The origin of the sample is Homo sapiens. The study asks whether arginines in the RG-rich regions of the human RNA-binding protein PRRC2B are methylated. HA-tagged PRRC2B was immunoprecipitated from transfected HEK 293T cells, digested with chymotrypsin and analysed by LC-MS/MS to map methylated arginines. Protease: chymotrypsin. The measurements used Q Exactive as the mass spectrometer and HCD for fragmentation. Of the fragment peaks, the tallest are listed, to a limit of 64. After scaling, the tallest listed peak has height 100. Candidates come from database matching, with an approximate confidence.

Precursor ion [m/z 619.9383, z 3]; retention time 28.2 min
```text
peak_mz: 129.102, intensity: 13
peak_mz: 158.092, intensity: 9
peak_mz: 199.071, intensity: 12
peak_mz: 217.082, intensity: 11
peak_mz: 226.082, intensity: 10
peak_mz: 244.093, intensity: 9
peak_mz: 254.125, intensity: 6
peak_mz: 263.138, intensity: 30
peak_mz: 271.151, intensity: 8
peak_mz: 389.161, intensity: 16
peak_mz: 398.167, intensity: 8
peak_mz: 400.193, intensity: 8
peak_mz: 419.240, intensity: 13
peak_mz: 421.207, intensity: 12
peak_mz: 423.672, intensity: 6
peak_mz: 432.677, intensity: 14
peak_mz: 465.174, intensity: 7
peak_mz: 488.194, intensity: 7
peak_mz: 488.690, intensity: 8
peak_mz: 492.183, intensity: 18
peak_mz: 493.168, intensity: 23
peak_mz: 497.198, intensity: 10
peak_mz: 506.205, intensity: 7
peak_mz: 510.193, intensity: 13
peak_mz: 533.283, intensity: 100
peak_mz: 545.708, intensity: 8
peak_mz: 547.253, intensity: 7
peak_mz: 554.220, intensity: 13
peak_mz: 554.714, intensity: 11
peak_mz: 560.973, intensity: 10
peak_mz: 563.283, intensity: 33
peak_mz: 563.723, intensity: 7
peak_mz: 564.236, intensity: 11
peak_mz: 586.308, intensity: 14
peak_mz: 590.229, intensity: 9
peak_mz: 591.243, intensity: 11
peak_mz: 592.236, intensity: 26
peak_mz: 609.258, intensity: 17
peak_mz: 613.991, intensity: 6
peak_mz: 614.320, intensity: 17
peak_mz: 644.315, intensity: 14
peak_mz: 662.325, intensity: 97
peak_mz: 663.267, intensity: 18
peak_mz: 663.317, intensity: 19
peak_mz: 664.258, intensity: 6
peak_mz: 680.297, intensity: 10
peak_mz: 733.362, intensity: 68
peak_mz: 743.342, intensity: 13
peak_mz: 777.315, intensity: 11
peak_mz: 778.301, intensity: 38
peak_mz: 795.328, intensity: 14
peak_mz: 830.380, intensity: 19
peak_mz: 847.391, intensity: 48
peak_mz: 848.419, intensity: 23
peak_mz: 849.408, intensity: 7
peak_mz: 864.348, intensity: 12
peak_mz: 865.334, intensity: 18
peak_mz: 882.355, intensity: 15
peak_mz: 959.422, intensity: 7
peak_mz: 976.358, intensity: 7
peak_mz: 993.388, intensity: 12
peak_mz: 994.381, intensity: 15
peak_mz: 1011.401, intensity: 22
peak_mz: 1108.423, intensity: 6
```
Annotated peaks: 263.14: y2 +PF, 419.24: y3 +R, 533.28: y4 +N, 662.33: y5 +E, 733.36: y6 +A, 743.34: y13^2+, 244.09: b2 +QD, 510.19: b4 +EH, 609.26: b5 +V, 680.30: b6 +A, 795.33: b7 +D, 398.17: b7^2+, 882.36: b8 +S, 1011.40: b9 +E, 506.21: b9^2+, 663.27: b12^2+ +NAE, 644.32: y5-H2O, 830.38: y7-NH3, 959.42: y8-NH3, 226.08: b2-H2O, 492.18: b4-H2O, 493.17: b4-NH3, 591.24: b5-H2O, 592.24: b5-NH3, 777.32: b7-H2O, 778.30: b7-NH3, 389.16: b7-H2O^2+, 864.35: b8-H2O, 865.33: b8-NH3, 432.68: b8-H2O^2+, 993.39: b9-H2O, 994.38: b9-NH3, 497.20: b9-H2O^2+, 1108.42: b10-NH3, 554.22: b10-H2O^2+, 554.71: b10-NH3^2+, 590.23: b11-NH3^2+, 199.07: int SE-H2O, 217.08: int SE, 271.15: int NR, 400.19: int ENR
Peptide: QDEHVADSENAENRPF
Certainty: 99%
Modified residues: none
Intensity explained: 73%
Source protein: Protein PRRC2B (PRRC2B, Q5JSZ5)
Location: 1284-1299
Taxon: Homo sapiens